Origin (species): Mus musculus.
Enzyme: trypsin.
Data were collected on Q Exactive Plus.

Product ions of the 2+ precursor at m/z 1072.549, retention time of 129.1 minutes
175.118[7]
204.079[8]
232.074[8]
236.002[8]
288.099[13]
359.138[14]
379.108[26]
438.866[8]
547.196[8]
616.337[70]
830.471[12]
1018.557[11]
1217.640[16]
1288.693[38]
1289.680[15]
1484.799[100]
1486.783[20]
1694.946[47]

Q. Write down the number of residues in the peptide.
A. 21 residues long.

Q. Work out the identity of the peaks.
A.
y1 +R: 175.118
y6: 616.337
y8 +TL: 830.471
y10 +ST: 1018.557
y12 +AQ: 1217.640
y13 +A: 1288.693
y15 +PV: 1484.799
y17 +PL: 1694.946
b3 +SMC(cam): 379.108
b5 +AP: 547.196
int(C(cam)A-CO): 204.079
int(C(cam)A): 232.074

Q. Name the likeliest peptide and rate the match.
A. SMC(cam)APLPVAAQSTTLPSLSGR
Match probability: 99%

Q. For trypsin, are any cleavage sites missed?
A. Missed sites: 0.

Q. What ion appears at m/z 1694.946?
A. The signal at m/z 1694.946 is annotated y17: the last 17 residues (PLPVAAQSTTLPSLSGR), charge 1+.